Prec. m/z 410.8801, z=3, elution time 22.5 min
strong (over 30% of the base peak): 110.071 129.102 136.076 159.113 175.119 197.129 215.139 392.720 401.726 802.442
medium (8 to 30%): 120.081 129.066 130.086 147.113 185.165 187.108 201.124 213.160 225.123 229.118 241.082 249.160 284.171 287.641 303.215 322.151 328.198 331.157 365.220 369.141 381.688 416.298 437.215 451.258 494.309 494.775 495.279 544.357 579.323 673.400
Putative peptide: IDAEEKQELR
Posterior probability: 0.90
Modifications: none
Formula: C51H87N15O20
Share of listed intensity explained: 25%
Protein match: Cysteine/serine-rich nuclear protein 2 (CSRNP2, Q9H175)
Taxon: Homo sapiens
Order not shown by the fragments: I1-D2, A3-E4, K6-L9
Peak identities: 175.119 (y1), 201.124 (a2), 229.118 (b2), 328.198 (y5-H2O++), 392.720 (y6-H2O++), 401.726 (y6++), 673.400 (y5), 802.442 (y6)

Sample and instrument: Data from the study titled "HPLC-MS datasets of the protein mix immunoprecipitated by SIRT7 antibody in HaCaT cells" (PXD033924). Sample: Homo sapiens. Digestion of the proteins employed trypsin. Fragmentation was carried out by HCD, with Orbitrap Fusion as the instrument.